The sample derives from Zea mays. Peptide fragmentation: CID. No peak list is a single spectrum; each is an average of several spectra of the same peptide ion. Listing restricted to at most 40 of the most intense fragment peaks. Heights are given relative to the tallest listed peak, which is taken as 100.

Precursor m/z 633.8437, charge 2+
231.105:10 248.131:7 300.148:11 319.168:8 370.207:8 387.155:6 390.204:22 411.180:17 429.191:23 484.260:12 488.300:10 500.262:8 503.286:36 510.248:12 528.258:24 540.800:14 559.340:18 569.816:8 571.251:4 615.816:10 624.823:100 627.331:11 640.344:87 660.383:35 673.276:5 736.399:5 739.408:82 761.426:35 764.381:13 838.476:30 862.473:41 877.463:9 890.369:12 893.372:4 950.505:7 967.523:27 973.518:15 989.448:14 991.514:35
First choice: EGIEVVHLASGR [secure]
Modified residues: none
Share of listed intensity explained: 66%
Residues whose order the peaks leave open: E1-G2, S10-R12
Ions assigned: 624.823 is parent-H2O++ | 640.344 is y6 | 739.408 is y7 | 503.286 is y5 | 838.476 is y8 | 967.523 is y9 | 528.258 is b5 | 429.191 is b4 | 390.204 is y4 | 411.180 is b4-H2O | 540.800 is y10++ | 764.381 is b7 | 484.260 is y9++ | 510.248 is b5-H2O | 300.148 is b3 | 627.331 is b6 | 877.463 is b8 | 370.207 is y7++ | 500.262 is a5 | 319.168 is y3